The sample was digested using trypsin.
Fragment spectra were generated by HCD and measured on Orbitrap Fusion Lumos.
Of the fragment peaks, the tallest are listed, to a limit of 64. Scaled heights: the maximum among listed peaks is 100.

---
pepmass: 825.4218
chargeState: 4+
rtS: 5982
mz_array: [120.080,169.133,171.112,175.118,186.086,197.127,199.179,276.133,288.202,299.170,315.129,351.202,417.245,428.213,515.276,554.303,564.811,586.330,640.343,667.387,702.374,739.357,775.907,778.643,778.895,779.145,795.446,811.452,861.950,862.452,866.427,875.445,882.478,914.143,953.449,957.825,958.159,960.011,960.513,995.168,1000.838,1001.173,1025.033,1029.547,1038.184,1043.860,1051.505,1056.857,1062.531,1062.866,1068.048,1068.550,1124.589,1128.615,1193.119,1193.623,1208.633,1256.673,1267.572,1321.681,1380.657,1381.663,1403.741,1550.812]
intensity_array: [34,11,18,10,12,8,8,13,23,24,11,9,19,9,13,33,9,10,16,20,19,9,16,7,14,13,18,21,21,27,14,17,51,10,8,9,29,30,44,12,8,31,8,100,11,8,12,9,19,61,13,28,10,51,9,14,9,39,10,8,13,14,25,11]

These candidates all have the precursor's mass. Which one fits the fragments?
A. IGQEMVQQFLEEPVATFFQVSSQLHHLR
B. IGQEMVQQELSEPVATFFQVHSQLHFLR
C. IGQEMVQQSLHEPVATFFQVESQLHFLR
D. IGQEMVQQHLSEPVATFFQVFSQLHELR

D; IGQEMVQQHLSEPVATFFQVFSQLHELR.

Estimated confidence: 0.99
Fragment annotation: 175.118 -> y1, 288.202 -> y2, 417.245 -> y3, 554.303 -> y4, 667.387 -> y5, 795.446 -> y6, 882.478 -> y7, 1029.547 -> y8, 515.276 -> y8^2+, 1128.615 -> y9, 564.811 -> y9^2+, 1256.673 -> y10, 1403.741 -> y11, 702.374 -> y11^2+, 1550.812 -> y12, 775.907 -> y12^2+, 861.950 -> y14^2+, 960.011 -> y16^2+, 640.343 -> y16^3+, 1068.048 -> y18^2+, 1124.589 -> y19^2+, 1193.119 -> y20^2+, 914.143 -> y23^3+, 957.825 -> y24^3+, 1000.838 -> y25^3+, 1062.531 -> y27^3+, 171.112 -> b2, 299.170 -> b3, 428.213 -> b4, 1051.505 -> b9, 1380.657 -> b12, 739.357 -> b13^2+, 866.427 -> b16-NH3^2+, 169.133 -> internal PV-CO, 186.086 -> internal GQ, 197.127 -> internal PV, 276.133 -> internal FQ, 315.129 -> internal GQE, 120.080 -> imm F, 862.452 -> y14^2+ iso1, 958.159 -> y24^3+ iso1, 960.513 -> y16^2+ iso1, 1062.866 -> y27^3+ iso1, 1068.550 -> y18^2+ iso1, 1193.623 -> y20^2+ iso1, 1381.663 -> b12 iso1